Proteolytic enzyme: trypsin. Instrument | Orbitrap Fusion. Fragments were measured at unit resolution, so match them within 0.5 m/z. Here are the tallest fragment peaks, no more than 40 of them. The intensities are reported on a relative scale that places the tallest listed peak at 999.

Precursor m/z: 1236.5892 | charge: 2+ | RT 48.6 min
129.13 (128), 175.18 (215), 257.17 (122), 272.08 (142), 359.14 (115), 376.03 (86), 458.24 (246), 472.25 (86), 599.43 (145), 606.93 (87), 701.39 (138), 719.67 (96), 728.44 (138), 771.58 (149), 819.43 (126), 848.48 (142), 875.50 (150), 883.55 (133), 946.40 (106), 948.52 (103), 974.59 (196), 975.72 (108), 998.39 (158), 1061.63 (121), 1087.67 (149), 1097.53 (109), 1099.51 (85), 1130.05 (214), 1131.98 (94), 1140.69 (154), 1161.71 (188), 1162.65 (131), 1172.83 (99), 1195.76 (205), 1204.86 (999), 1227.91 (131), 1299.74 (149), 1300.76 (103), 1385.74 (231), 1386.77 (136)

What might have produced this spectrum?
KKGGEVEFVSADQVDYM[Oxidation]DVSPR - 99%

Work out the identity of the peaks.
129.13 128 ?
175.18 215 y1
257.17 122 b2
272.08 142 y2
359.14 115 y3
376.03 86 ?
458.24 246 y4
472.25 86 a5
599.43 145 b6
606.93 87 ?
701.39 138 ?
719.67 96 ?
728.44 138 b7
771.58 149 ?
819.43 126 ?
848.48 142 ?
875.50 150 b8
883.55 133 y7
946.40 106 ?
948.52 103 ?
974.59 196 b9
975.72 108 b9 isotope
998.39 158 y8
1061.63 121 b10
1087.67 149 ?
1097.53 109 y9
1099.51 85 y20-H2O^2+
1130.05 214 ?
1131.98 94 ?
1140.69 154 ?
1161.71 188 ?
1162.65 131 ?
1172.83 99 y21^2+
1195.76 205 ?
1204.86 999 ?
1227.91 131 p-H2O^2+
1299.74 149 ?
1300.76 103 ?
1385.74 231 ?
1386.77 136 ?

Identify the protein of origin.
DNA-directed RNA polymerase subunit beta (rpoB, P60281), residues 554 to 575.

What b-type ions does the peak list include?
b2, b6, b7, b8, b9 and b10.

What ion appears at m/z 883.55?
What appears at m/z 883.55 is y7, namely the last 7 residues (YMDVSPR), charge 1+.